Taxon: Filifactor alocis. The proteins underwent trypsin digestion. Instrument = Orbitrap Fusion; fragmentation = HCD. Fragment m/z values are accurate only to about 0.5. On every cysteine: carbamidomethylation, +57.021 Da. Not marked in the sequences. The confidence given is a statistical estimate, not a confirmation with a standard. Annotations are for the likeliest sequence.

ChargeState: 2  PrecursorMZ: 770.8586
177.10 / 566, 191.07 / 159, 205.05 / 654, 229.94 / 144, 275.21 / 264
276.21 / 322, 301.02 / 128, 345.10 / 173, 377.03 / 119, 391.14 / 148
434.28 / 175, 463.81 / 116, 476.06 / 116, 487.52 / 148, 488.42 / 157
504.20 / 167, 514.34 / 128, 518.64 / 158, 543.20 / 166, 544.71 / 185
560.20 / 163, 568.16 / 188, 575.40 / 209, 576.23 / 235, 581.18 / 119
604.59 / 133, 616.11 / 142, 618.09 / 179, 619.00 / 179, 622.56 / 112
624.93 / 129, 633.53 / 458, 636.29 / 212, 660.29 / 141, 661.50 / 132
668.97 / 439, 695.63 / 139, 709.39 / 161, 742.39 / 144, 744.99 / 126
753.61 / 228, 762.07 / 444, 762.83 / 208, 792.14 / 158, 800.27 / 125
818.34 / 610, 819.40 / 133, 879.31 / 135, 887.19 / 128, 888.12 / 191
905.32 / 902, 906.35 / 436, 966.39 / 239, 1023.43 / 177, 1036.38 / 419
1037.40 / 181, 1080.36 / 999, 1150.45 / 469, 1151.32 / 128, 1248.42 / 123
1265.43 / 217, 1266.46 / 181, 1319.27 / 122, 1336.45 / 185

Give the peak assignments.
y2 at 275.21 | y4 at 504.20 | y7 at 818.34 | y8 at 905.32 | y9 at 1036.38 | y9²⁺ at 518.64 | y10 at 1150.45 | y11 at 1265.43 | y11²⁺ at 633.53 | y12 at 1336.45 | y12²⁺ at 668.97 | y13²⁺ at 742.39 | b2 at 205.05 | b3 at 276.21 | b4 at 391.14 | b6 at 636.29 | y7-H2O at 800.27 | b6-H2O at 618.09 | b8-H2O at 792.14 | a2 at 177.10 | b12-H2O or y11-NH3 at 1248.42 | precursor-H2O²⁺ at 762.07 | y7+i at 819.40 | y8+i at 906.35

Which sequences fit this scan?
GFADNMSSNINDKK
Conf.: 99%
Alternatives: none found

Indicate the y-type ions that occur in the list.
y2, y4, y7, y8, y9, y10, y11, y12 and y13.

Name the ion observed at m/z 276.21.
It is b3 at m/z 276.21: the first 3 residues (GFA), charge 1+.

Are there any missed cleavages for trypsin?
The sequence shows 1: after K13.